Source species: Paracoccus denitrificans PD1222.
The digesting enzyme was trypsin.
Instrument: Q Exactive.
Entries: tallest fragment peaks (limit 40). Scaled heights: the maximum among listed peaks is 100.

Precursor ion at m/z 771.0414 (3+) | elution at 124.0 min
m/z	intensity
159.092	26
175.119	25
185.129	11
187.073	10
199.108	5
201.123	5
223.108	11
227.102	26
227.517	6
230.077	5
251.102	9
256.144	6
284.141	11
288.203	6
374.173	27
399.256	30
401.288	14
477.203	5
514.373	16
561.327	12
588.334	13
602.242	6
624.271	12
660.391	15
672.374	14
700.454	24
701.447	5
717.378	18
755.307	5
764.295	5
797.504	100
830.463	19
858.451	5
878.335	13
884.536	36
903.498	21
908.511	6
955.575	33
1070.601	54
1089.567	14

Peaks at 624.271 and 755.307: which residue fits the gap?
A difference of 131.036 is observed; it matches methionine (M), residue mass 131.040.

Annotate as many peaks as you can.
mz,ion
175.119,y1 +R
288.203,y2 +L
401.288,y3 +I
514.373,y4 +L
700.454,y5 +W
797.504,y6 +P
399.256,y6++
884.536,y7 +S
955.575,y8 +A
1070.601,y9 +D
251.102,b2 +YS
477.203,b4 +PE
624.271,b5 +F
755.307,b6 +M
223.108,a2
187.073,int DA
199.108,int PE-CO
227.102,int PE
230.077,int DN
256.144,int PW-CO
284.141,int PW
374.173,int PEF
159.092,immonium W

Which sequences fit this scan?
YSPEFMGSDNLDASPWLILR
Certainty: very strong, 99%
Probably co-isolated: KVEMLAWESFGEGWVTDVVK [z=3] - y5 561.327, y6 660.391, b6 672.374, b7 858.451, y8 903.498, y10 1089.567